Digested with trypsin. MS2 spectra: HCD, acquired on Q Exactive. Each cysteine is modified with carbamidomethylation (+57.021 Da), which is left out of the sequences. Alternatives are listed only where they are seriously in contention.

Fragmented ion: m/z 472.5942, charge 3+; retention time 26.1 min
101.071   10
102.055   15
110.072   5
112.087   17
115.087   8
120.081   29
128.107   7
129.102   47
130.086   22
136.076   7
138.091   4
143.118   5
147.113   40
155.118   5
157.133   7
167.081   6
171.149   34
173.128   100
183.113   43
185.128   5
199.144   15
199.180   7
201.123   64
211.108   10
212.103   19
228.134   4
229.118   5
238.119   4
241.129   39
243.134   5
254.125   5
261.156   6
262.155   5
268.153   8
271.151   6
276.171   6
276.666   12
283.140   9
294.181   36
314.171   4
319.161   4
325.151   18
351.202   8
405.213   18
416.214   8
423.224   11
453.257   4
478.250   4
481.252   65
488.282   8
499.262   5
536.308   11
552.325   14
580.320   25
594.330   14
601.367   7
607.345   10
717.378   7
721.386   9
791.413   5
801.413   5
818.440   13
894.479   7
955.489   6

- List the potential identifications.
  EVNRVPNALEFK [confident, 99%]

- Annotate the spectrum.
  102.055 a1 | 112.087 imm(R-NH3) | 120.081 imm(F) | 129.102 y1-H2O | 130.086 y1-NH3 | 147.113 y1 | 157.133 internal-AL-CO | 185.128 internal-AL | 201.123 a2 | 211.108 b2-H2O | 212.103 internal-PN | 229.118 b2 | 241.129 b4-H2O++ | 243.134 internal-LE | 271.151 internal-NR | 276.171 y2-H2O | 283.140 internal-PNA | 294.181 y2 | 314.171 internal-ALE | 325.151 b3-H2O | 405.213 b7++ | 423.224 y3 | 481.252 b4-H2O | 499.262 b4 | 536.308 y4 | 580.320 b5-H2O | 594.330 y10++ | 607.345 y5 | 721.386 y6 | 791.413 b7-H2O | 801.413 y7-NH3 | 818.440 y7

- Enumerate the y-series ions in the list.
  y1, y2, y3, y4, y5, y6, y7 and y10.

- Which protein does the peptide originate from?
  Glutamine synthetase, glutamate--ammonia ligase (glnA, B5Y9Y6, Coprothermobacter proteolyticus), residues 440 to 451.